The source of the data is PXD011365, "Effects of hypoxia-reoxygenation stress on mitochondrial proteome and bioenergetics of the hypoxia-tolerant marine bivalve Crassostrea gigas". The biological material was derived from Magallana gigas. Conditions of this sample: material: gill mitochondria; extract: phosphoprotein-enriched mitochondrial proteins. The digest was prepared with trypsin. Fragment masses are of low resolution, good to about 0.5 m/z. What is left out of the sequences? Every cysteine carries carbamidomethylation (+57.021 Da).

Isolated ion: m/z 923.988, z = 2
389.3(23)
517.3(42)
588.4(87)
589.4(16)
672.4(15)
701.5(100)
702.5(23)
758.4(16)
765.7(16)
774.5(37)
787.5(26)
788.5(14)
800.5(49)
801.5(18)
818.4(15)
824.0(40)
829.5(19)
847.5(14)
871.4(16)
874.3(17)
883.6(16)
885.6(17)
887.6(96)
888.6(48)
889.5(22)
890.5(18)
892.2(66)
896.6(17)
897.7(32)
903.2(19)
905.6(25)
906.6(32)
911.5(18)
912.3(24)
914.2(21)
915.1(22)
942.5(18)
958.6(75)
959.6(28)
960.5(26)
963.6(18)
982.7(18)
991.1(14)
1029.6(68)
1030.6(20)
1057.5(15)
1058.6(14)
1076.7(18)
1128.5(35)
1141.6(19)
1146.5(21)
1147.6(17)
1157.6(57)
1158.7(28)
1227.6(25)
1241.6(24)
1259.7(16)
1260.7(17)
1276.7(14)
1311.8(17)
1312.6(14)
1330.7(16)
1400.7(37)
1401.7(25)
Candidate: ISVM[Oxidation]GGEQAASVLAQITR (almost certain)
Elemental formula: C77H135N23O27S
Matched intensity: 63%
Bond coverage: 12 of 17
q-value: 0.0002
Measured neutral mass: 1845.961 Da
What each peak is:
ion	m/z
y3+	389.3
y4+	517.3
y5+	588.4
y5+ iso1	589.4
y13++ or b7-H2O+	672.4
y6+	701.5
y6+ iso1	702.5
y15++	774.5
y7+	800.5
y7+ iso1	801.5
b8+	818.4
y16++	824.0
b9-H2O+	871.4
y8+	887.6
y8+ iso1	888.6
precursor-H2O++	915.1
b10-H2O+	942.5
y9+	958.6
y9+ iso1	959.6
y10+	1029.6
y10+ iso1	1030.6
b12-H2O+	1128.5
b12+	1146.5
b12+ iso1	1147.6
y11+	1157.6
y11+ iso1	1158.7
b13-H2O+	1241.6
b13+	1259.7
b14+	1330.7
y14+	1400.7
y14+ iso1	1401.7